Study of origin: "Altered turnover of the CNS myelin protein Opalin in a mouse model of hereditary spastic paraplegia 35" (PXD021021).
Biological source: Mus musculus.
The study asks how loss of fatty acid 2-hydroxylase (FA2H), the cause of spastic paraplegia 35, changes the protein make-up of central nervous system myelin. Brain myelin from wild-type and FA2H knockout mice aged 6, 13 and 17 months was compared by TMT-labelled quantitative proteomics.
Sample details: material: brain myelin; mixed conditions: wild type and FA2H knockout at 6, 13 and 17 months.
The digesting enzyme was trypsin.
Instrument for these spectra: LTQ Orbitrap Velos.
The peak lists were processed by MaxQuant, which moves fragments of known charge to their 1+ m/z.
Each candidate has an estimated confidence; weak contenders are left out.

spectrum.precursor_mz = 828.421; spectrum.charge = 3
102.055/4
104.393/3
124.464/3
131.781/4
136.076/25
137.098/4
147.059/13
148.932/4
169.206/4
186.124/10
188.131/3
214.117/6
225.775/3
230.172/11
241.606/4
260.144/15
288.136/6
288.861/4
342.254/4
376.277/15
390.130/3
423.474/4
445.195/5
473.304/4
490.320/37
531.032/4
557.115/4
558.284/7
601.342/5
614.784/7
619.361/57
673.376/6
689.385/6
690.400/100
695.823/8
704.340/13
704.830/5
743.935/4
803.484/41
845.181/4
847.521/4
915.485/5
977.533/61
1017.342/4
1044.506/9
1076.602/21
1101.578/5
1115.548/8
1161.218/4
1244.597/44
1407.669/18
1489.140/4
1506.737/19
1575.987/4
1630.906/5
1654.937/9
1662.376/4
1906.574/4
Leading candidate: NVDK(+229.16)NDEAEYVC(+71.04)IAENK(+229.16) (99%)
Modifications: a TMT 6/10/11-plex tag on K4, propionamide on C12 and a TMT 6/10/11-plex tag on K17
Formula: C100[13C]8H173N25[15N]2O37S
Theoretical neutral mass: 2482.2415 Da
Share of listed intensity explained: 78%
Bonds covered: 12 of 16
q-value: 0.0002
From protein: Neural cell adhesion molecule 1 (Ncam1, P13595)
Position in protein: 277-293
Measured neutral mass: 2482.241 Da
Fragment ions:
- E immonium, 102.06
- Y immonium, 136.08
- a2+, 186.12
- b2+, 214.12
- cleaved tag, 230.17
- int C(+71.04)I-CO, 260.14
- int C(+71.04)I, 288.14
- y1+, 376.28
- y2+, 490.32
- b8++, 558.28
- y3-H2O+, 601.34
- y3+, 619.36
- y4-NH3+, 673.38
- y4+, 690.40
- b10-NH3++, 695.82
- b10++, 704.34
- y5+, 803.48
- b6+, 915.49
- y6+, 977.53
- b7+, 1044.51
- y7+, 1076.60
- b8+, 1115.55
- b9+, 1244.60
- b10+, 1407.67
- b11+, 1506.74